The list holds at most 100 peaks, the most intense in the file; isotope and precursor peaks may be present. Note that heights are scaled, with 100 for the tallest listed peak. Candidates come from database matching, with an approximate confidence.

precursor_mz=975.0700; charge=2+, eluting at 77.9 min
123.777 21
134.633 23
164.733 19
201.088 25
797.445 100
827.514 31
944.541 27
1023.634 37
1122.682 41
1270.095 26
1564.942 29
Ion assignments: 797.445: y7, 1023.634: y9 +LL, 1122.682: y10 +V
Peptide: LLGSLDEVVLLSPVPELR (0.60)

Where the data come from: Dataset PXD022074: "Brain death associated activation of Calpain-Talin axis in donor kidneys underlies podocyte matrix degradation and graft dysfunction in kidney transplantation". Origin (species): Homo sapiens. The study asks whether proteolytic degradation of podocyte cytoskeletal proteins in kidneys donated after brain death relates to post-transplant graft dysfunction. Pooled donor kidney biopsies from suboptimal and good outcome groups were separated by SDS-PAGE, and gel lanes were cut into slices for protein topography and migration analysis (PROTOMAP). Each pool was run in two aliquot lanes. Conditions of this sample: run type: fraction series; material: kidney cortex biopsy, pooled; fraction: gel slice 05. Protease for the digest: trypsin. MS/MS acquired on Q Exactive HF.